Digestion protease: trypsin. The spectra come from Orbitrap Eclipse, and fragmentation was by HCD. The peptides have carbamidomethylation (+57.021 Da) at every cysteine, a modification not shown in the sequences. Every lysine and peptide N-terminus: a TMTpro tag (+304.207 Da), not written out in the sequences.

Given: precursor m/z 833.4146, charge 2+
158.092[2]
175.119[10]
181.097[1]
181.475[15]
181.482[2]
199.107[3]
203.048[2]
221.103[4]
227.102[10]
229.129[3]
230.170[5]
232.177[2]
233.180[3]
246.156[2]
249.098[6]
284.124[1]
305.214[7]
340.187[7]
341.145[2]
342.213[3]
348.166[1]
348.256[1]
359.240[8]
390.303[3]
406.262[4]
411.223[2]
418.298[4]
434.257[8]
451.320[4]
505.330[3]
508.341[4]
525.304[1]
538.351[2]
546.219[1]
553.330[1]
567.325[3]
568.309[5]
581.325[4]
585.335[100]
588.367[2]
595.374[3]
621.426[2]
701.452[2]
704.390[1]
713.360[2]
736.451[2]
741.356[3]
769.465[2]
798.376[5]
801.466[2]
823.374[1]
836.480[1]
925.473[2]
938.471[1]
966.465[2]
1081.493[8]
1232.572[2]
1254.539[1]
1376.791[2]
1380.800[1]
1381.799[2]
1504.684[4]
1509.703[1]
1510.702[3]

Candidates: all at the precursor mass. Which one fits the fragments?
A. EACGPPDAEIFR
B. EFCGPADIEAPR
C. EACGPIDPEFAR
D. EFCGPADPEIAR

Candidate D. Ion types: b and y; matched: 3 for A, 10 for B, 4 for C and 12 for D.

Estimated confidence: 0.99
Interpreted peaks: 158.09 -> y1-17, 175.12 -> y1, 199.11 -> internal PE-28, 227.10 -> internal PE, 229.13 -> y2-17, 246.16 -> y2, 284.12 -> internal PAD, 305.21 -> tag ion, 340.19 -> internal PEI, 341.15 -> internal GPAD, 342.21 -> y3-17, 359.24 -> y3, 406.26 -> a1, 411.22 -> internal PEIA, 434.26 -> b1, 553.33 -> a2, 567.33 -> y5-18, 568.31 -> y5-17, 581.33 -> b2, 585.34 -> y5, 713.36 -> a3, 741.36 -> b3, 798.38 -> b4, 925.47 -> y9, 938.47 -> a6, 966.47 -> b6, 1081.49 -> b7, 1232.57 -> y11